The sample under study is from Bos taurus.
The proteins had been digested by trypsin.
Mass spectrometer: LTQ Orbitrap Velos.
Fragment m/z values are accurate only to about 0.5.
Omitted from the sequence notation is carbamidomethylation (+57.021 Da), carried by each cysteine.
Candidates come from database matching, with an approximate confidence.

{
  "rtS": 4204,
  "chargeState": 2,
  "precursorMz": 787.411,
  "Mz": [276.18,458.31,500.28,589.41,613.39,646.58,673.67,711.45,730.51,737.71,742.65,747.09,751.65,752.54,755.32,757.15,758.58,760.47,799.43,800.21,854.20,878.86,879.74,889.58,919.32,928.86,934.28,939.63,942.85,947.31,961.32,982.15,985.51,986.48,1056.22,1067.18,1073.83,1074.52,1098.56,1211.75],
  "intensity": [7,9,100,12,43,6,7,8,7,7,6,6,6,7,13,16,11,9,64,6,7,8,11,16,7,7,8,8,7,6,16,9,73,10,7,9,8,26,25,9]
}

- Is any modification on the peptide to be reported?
  Affirmative: oxidation on M1.

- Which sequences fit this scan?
  M[+15.9949]QSLLWWLPVER
Probability correct: 99%

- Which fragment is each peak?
  b(2) = 276.18; b(4)-H2O = 458.31; y(4) = 500.28; b(5) = 589.41; y(5) = 613.39; y(6) = 799.43; b(7) = 961.32; y(7) = 985.51; y(7) M+1 = 986.48; b(8) = 1074.52; y(8) = 1098.56; y(9) = 1211.75

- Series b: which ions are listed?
  b2, b5, b7 and b8.

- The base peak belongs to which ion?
  Peak at m/z 500.28, assigned y(4): the last 4 residues (PVER), charge 1+.

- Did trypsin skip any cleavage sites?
  Count: 0.

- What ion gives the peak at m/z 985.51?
  That peak, m/z 985.51, is y(7): the last 7 residues (WWLPVER), charge 1+.